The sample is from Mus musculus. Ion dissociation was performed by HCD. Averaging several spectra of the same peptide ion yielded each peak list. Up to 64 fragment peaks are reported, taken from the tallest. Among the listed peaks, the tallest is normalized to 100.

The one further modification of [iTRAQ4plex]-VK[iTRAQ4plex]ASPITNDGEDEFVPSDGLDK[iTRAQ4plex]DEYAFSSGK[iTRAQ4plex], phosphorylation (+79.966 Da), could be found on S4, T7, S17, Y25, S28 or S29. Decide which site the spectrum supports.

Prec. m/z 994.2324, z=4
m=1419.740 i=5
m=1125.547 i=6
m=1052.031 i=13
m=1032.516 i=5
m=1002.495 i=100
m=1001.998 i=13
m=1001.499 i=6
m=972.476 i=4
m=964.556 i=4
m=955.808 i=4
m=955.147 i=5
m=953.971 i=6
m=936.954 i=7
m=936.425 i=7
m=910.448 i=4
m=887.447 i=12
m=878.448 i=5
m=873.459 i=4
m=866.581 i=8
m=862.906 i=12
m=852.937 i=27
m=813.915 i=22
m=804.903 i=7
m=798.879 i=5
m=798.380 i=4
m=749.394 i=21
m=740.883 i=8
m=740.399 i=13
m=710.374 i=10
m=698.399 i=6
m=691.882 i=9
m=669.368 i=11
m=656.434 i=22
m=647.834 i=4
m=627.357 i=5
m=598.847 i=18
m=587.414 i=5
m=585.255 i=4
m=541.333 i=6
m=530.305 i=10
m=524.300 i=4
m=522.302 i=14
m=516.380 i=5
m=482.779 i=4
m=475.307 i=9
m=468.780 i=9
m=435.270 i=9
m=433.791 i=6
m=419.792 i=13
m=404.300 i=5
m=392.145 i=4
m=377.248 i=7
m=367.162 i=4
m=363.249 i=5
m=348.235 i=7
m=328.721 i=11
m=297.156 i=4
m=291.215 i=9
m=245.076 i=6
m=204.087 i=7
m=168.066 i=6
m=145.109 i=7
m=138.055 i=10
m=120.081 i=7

S4 fits b6++ at 482.779 and b6 at 964.556; the alternative, T7, fails to. With the modification on S4 there is a fit to b13++ at 862.906, y16++ at 1002.495 and y17++ at 1052.031; with it on S17 there is not. Take y13++ at 852.937, y16++ at 1002.495 and y17++ at 1052.031: this evidence fits S4 and not Y25. The modification is assigned to S4: [iTRAQ4plex]-VK[iTRAQ4plex]AS[Phospho]PITNDGEDEFVPSDGLDK[iTRAQ4plex]DEYAFSSGK[iTRAQ4plex].

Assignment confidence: almost certain
Annotated peaks: 291.215 -> y1 | 348.235 -> y2 | 435.270 -> y3 | 522.302 -> y4 | 669.368 -> y5 | 740.399 -> y6 | 1032.516 -> y8 | 1419.740 -> y10 | 710.374 -> y10++ | 852.937 -> y13++ | 910.448 -> y14++ | 953.971 -> y15++ | 1002.495 -> y16++ | 1052.031 -> y17++ | 1125.547 -> y18++ | 516.380 -> b2 | 587.414 -> b3 | 964.556 -> b6 | 482.779 -> b6++ | 647.834 -> b9++ | 740.883 -> b11++ | 798.380 -> b12++ | 862.906 -> b13++ | 936.425 -> b14++ | 656.434 -> b4-H3PO4 | 328.721 -> b4-H3PO4++ | 377.248 -> b5-H3PO4++ | 866.581 -> b6-H3PO4 | 433.791 -> b6-H3PO4++ | 524.300 -> b7-H2O++ | 541.333 -> b8-H3PO4++ | 598.847 -> b9-H3PO4++ | 627.357 -> b10-H3PO4++ | 691.882 -> b11-H3PO4++ | 749.394 -> b12-H3PO4++ | 813.915 -> b13-H3PO4++ | 887.447 -> b14-H3PO4++ | 245.076 -> internal ED | 392.145 -> internal DEF | 585.255 -> internal PSDGLD | 120.081 -> imm. F | 145.109 -> whole tag | 798.879 -> b12++ isotope